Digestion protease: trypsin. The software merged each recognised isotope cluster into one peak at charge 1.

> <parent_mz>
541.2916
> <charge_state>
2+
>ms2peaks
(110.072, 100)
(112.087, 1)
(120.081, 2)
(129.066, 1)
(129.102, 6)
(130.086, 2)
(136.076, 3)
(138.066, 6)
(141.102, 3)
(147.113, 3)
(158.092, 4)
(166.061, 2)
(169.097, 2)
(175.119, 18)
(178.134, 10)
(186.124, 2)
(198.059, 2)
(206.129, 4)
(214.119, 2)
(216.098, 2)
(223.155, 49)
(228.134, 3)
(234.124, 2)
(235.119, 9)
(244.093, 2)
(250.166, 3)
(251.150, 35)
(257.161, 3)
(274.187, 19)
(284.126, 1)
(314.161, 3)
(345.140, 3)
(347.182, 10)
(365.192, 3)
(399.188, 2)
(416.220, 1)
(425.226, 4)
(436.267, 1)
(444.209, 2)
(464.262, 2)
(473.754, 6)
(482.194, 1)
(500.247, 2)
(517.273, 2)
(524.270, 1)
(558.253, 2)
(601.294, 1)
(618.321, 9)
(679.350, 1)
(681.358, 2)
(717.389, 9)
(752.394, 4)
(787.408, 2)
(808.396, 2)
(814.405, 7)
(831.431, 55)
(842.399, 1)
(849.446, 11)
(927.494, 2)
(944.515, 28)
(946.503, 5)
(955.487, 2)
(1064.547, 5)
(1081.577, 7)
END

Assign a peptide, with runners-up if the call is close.
HLNVTNEVR
Estimated confidence: firm, 99%

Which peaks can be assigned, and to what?
175.119: y1, 274.187: y2, 517.273: y4, 618.321: y5, 717.389: y6, 831.431: y7, 416.220: y7^2, 944.515: y8, 251.150: b2, 365.192: b3, 464.262: b4, 679.350: b6, 808.396: b7, 158.092: y1-NH3, 257.161: y2-NH3, 500.247: y4-NH3, 601.294: y5-NH3, 814.405: y7-NH3, 927.494: y8-NH3, 347.182: b3-H2O, 223.155: a2, 436.267: a4, 1081.577: parent, 186.124: int(NV-CO), 214.119: int(NV), 216.098: int(TN), 228.134: int(LN), 244.093: int(NE), 345.140: int(TNE), 444.209: int(VTNE), 110.072: H immonium, 112.087: R-NH3 immonium

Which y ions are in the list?
y1, y2, y4, y5, y6, y7 and y8.